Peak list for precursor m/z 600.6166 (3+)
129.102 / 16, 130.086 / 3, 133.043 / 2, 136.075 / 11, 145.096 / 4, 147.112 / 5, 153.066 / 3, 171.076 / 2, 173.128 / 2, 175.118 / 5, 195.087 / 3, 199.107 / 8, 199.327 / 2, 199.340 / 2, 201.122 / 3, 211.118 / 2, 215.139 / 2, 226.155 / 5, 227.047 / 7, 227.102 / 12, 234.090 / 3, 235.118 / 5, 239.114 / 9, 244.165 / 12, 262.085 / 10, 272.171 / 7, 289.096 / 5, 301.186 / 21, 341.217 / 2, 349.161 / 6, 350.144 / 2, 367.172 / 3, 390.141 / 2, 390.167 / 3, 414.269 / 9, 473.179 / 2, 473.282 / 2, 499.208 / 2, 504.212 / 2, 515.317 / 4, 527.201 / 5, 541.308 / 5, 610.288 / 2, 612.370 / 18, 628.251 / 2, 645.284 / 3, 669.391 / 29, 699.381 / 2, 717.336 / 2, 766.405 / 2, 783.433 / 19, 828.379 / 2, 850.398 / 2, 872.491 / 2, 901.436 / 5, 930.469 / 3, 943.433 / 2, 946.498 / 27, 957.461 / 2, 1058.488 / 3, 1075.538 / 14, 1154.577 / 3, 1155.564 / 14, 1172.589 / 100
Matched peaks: 147.112 [y1] | 244.165 [y2] | 301.186 [y3] | 414.269 [y4] | 515.317 [y5] | 612.370 [y6] | 669.391 [y7] | 783.433 [y8] | 946.498 [y9] | 1075.538 [y10] | 1172.589 [y11] | 262.085 [b2] | 390.141 [b3] | 628.251 [b5] | 129.102 [y1-H2O] | 130.086 [y1-NH3] | 226.155 [y2-H2O] | 766.405 [y8-NH3] | 1154.577 [y11-H2O] | 1155.564 [y11-NH3] | 473.179 [b4-H2O] | 234.090 [a2] | 199.107 [internal-PT] | 211.118 [internal-TH-CO] | 215.139 [internal-TL] | 227.102 [internal-PE] | 235.118 [internal-HP] | 239.114 [internal-TH] | 289.096 [internal-C(cam)Q] | 349.161 [internal-QTH-H2O] | 367.172 [internal-QTH] | 390.167 [internal-PEY] | 527.201 [internal-C(cam)QTH] | 133.043 [Imm-C(cam)] | 136.075 [Imm-Y]
Interpretation: TC(cam)QTHPEYNGPTLGPK
ID confidence: 0.99
Other contenders: nothing close
Chemical formula: C77H118N22O26S; Calculated monoisotopic mass: 1798.8308 Da; Precursor error: -1.6 ppm; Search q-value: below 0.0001

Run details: The sample comes from Schistosoma mansoni. Reanalysis of shotgun proteomics data from dissected esophageal fragments of adult Schistosoma mansoni worms, aimed at characterising esophageal gland proteins (such as MEG proteins) as potential vaccine antigens. The original design compared esophageal fragments with the posterior male body as a reference proteome. Dissected worm fragments were sonicated, denatured with RapiGest, reduced, alkylated and trypsin-digested; 700 ng of peptides per run were separated over a 90 min gradient on a Q Exactive HF in positive mode with Top16 DDA. Conditions of this sample: material: esophageal fragment of adult worm; time: adult, 45 days after mouse infection. Digested with trypsin. Spectrometer: Q Exactive HF.